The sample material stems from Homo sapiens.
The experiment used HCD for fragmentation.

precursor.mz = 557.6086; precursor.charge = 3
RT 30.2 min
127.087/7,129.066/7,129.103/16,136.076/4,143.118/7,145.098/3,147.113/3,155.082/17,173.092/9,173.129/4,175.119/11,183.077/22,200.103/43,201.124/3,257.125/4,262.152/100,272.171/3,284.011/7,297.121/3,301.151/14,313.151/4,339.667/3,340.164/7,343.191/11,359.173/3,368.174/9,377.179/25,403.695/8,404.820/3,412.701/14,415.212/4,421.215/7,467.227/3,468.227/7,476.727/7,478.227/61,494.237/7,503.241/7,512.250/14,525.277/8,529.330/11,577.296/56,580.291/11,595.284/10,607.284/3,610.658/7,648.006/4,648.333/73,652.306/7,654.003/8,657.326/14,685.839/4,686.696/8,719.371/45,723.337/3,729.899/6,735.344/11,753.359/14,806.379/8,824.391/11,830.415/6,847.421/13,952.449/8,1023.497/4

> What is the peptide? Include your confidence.
AQTGPGPSGAQAAVTDSR (very high, 99%)

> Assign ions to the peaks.
127.087 = internal GP-CO, 129.066 = internal GA, 155.082 = internal GP, 173.129 = internal VT-CO, 175.119 = y(1), 183.077 = b(2)-NH3, 200.103 = b(2), 201.124 = internal VT, 257.125 = internal GAQ, 262.152 = y(2), 301.151 = b(3), 313.151 = internal TGPG, 340.164 = b(4)-H2O, 377.179 = y(3), 415.212 = y(8)-H2O^2+, 467.227 = internal PGPSGA, 478.227 = y(4), 494.237 = b(6)-H2O, 512.250 = b(6), 577.296 = y(5), 580.291 = y(12)^2+, 648.333 = y(6), 657.326 = y(14)^2+, 685.839 = y(15)^2+, 719.371 = y(7), 735.344 = b(9)-H2O, 753.359 = b(9), 806.379 = b(10)-H2O, 824.391 = b(10), 952.449 = b(11), 1023.497 = b(12)

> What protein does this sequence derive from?
Protocadherin alpha-C2 (PCDHAC2, Q9Y5I4), residues 813 to 830.